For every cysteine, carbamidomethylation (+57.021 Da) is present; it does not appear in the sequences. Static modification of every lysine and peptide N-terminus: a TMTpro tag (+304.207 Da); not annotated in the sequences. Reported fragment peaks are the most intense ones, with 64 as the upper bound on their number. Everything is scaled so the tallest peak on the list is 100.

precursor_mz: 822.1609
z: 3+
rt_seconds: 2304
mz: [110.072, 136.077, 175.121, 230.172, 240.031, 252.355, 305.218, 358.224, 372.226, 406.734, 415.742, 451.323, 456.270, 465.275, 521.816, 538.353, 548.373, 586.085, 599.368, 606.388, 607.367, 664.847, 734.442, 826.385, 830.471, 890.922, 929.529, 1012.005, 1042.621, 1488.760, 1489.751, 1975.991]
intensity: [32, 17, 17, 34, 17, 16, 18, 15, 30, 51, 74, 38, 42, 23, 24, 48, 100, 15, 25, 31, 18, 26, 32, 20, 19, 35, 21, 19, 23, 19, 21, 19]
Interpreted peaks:
451.323: y1
548.373: y2
734.442: y4
599.368: y9 2+
606.388: b3
372.226: b4 2+
830.471: b5
415.742: b5 2+
929.529: b6
465.275: b6 2+
1042.621: b7
521.816: b7 2+
406.734: b5-H2O 2+
456.270: b6-H2O 2+
110.072: imm H
305.218: whole tag
Proposed sequence: VTTHSVLPAGPPLGVGEPK [90%]
Matched intensity: 62%; Order not fixed by the main ion series: V1-T3, P8-G10, P11-V15, G16-E17

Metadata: Species: Mus musculus. Sample conditions: material: medial prefrontal cortex. Digestion was done with trypsin. MS/MS acquired on Orbitrap Fusion Lumos.